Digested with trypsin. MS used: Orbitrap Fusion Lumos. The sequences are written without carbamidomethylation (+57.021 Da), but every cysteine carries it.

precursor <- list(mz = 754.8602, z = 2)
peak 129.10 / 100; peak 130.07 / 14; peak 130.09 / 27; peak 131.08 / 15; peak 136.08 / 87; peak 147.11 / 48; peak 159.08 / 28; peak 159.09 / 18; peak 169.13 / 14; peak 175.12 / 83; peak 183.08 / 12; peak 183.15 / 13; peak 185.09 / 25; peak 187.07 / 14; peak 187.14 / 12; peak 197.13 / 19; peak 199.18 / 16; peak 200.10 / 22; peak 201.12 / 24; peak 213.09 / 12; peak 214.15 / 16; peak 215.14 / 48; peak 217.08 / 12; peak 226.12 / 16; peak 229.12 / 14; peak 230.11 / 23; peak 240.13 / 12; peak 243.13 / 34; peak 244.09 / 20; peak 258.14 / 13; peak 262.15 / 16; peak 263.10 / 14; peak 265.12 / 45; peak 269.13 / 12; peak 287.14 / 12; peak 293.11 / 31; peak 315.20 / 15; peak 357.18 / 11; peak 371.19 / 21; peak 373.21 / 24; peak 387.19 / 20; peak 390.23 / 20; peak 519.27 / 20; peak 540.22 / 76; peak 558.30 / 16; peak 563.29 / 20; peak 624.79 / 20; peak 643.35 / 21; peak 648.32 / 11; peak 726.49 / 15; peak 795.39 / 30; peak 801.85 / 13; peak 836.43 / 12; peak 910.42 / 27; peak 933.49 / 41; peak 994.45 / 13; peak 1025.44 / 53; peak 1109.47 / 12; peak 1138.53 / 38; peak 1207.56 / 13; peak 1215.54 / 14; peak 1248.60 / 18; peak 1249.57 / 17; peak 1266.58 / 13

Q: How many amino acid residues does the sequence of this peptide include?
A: 13 residues.

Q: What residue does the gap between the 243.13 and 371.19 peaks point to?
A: Observed 128.06, residue mass 128.06, matched to glutamine (Q).

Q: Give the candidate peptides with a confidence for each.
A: LEQLDDFEEGSVK 0.99

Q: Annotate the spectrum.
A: [(129.10, "y1-H2O"), (130.09, "y1-NH3"), (147.11, "y1"), (215.14, "a2"), (243.13, "b2"), (315.20, "y3-H2O"), (357.18, "internal QLD"), (371.19, "b3"), (373.21, "y4-NH3"), (390.23, "y4"), (519.27, "y5"), (624.79, "y11-H2O 2+"), (648.32, "y6"), (795.39, "y7"), (910.42, "y8"), (1025.44, "y9"), (1138.53, "y10"), (1266.58, "y11")]

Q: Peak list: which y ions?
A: y1, y4, y5, y6, y7, y8, y9, y10 and y11.

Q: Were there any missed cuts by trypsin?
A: Zero missed sites.

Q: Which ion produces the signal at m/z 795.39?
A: m/z 795.39 represents y7, namely the last 7 residues (FEEGSVK), charge 1+.